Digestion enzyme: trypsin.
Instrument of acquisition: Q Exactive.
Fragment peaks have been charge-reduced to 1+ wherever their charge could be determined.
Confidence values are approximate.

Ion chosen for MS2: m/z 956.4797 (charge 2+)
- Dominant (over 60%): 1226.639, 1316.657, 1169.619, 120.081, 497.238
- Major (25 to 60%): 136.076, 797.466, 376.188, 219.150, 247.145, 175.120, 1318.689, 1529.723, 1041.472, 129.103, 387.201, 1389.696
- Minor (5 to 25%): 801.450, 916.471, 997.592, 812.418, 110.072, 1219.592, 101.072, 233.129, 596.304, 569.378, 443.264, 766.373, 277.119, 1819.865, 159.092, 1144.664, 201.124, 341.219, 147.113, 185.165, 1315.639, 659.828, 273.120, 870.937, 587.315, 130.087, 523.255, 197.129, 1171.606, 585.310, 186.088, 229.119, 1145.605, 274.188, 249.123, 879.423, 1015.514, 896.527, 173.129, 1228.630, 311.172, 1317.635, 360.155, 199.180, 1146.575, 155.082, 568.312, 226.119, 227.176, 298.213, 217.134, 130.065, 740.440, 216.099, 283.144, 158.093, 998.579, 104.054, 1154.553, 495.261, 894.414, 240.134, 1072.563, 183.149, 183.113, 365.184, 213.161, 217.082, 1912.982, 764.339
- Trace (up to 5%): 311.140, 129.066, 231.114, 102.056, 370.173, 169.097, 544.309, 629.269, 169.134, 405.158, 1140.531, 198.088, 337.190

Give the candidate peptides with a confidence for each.
FVEFYGPGVDTLSLPDR
Assignment confidence: 99%

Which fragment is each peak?
102.056 [imm. E] | 120.081 [imm. F] | 136.076 [imm. Y] | 158.093 [y1-NH3+] | 175.120 [y1+] | 219.150 [a2+] | 247.145 [b2+] | 273.120 [y2-NH3+] | 311.172 [int GPGV] | 370.173 [y3-NH3+] | 376.188 [b3+] | 387.201 [y3+] | 495.261 [a4+] | 523.255 [b4+] | 585.310 [y11++] | 587.315 [y5+] | 801.450 [y7+] | 916.471 [y8+] | 1072.563 [y10+] | 1169.619 [y11+] | 1226.639 [y12+] | 1389.696 [y13+]

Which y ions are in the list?
y1, y3, y5, y7, y8, y10, y11, y12 and y13.

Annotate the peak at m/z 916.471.
m/z 916.471 corresponds to y8+, i.e. the last 8 residues (DTLSLPDR), charge 1+.

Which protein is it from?
Aconitate hydratase (Tb10.61.2880, Q388J9), residues 289 to 305.